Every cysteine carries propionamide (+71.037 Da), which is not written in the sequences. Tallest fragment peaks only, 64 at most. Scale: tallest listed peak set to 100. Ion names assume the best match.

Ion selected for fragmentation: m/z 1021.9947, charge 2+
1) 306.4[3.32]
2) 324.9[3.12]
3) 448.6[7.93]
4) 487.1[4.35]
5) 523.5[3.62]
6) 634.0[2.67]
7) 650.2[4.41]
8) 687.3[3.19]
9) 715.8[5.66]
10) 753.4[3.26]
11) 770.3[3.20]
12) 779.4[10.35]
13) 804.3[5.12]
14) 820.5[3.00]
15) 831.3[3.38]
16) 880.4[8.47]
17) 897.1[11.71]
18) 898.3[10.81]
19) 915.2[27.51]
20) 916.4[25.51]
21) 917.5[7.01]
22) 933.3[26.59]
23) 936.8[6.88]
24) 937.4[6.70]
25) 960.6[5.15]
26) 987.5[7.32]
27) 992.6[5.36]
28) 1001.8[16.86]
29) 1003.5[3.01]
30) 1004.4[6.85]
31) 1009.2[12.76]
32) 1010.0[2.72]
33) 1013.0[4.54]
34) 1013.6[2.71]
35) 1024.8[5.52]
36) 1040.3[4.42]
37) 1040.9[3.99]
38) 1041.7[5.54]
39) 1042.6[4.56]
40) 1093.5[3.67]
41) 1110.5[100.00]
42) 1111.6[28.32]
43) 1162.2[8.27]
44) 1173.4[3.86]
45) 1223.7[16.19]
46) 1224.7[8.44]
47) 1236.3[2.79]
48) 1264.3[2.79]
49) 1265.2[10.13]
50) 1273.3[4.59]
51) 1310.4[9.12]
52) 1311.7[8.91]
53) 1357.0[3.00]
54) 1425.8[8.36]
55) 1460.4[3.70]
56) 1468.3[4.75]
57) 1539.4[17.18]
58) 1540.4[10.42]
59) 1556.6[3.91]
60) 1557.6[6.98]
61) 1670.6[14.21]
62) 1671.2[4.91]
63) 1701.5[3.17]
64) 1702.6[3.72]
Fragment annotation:
487.1: y4
650.2: y5 +Y
779.4: y6 +E
1110.5: y9 +PAY
1223.7: y10 +L
1310.4: y11 +S
1425.8: y12 +D
1539.4: y13 +N
770.3: y13++
1702.6: y14 +Y
880.4: y15++ +G
936.8: y16++ +L
820.5: b8
933.3: b9 +L
1556.6: b14
1670.6: b15 +N
1093.5: y9-NH3
915.2: b9-H2O
1013.0: p-H2O++
1111.6: y9 isotope
1224.7: y10 isotope
1540.4: y13 isotope
Call: GLLGYNDSLPAYEYNPEK (confidence 99%)
Theoretical neutral mass: 2041.9633 Da; Bond coverage: 12 of 17; Measured neutral mass: 2041.975 Da; Order taken from the database: G1-L2, P10-Y12, P16-K18

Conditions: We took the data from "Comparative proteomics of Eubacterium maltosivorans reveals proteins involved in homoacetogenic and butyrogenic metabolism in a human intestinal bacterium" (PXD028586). Taxonomy: Eubacterium maltosivorans. The sample: material: cells; time: late exponential phase. Digestion of the proteins employed trypsin. Acquisition: CID on LTQ Orbitrap. Expect fragment mass errors of up to 0.5 m/z.